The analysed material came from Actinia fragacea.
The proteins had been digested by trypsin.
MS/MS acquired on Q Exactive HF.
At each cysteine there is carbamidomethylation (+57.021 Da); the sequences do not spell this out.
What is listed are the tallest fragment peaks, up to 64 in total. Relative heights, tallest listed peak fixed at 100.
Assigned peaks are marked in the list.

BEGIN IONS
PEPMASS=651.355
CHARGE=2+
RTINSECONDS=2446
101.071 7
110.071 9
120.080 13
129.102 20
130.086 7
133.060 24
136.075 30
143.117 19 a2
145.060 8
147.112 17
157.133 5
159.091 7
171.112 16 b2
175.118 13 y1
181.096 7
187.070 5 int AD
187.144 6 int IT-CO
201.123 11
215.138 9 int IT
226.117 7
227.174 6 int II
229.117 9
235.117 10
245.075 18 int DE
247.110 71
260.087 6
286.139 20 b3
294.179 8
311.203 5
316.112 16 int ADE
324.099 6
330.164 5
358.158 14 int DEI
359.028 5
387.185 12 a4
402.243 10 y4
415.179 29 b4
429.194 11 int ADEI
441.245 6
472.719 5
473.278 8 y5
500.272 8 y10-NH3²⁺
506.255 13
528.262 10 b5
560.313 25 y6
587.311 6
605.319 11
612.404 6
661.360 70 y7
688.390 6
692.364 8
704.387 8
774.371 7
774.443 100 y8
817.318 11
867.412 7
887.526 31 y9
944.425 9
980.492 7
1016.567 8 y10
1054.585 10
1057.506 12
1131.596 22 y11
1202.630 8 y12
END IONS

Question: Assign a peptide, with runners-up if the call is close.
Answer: VADEIITSAAGVR
Probability correct: 99%

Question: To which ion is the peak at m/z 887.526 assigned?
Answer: It is y9 at m/z 887.526: the last 9 residues (IITSAAGVR), charge 1+.

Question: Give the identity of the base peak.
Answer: The peak at m/z 774.443 is the ion y8, which here means the last 8 residues (ITSAAGVR), charge 1+.

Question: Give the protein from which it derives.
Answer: Aminopeptidase W07G4.4 (LOC116302420, A0A6P8IMG4, Actinia tenebrosa), residues 326 to 338.

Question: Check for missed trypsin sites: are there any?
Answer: There are none.